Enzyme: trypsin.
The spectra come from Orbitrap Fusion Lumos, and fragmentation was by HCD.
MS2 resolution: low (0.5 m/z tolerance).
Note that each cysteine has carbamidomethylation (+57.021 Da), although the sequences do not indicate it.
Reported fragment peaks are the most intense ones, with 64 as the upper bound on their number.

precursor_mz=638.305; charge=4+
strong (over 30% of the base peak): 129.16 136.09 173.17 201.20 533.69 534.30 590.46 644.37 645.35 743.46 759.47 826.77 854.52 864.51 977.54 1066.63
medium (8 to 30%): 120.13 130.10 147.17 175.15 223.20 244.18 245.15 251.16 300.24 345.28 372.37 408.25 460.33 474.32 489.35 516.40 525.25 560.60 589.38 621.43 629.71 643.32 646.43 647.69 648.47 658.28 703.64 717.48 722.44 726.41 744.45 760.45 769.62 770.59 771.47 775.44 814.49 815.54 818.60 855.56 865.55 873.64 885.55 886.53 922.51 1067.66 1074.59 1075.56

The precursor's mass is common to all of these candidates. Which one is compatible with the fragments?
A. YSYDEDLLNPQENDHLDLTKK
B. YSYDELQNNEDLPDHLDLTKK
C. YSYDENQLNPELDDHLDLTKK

B
Per candidate, the matched b and y ions number 8 for A, 14 for B and 8 for C.

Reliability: 99%
Annotated peaks: y1-H2O 129.16, immonium Y 136.09, y1 147.17, a2 223.20, b2 251.16, y4 489.35, y10 2+ 590.46, b5 658.28, y6 717.48, y13 2+ 769.62, y14 2+ 826.77, y7 854.52, y7 13C 855.56, y9 1066.63, y9 13C 1067.66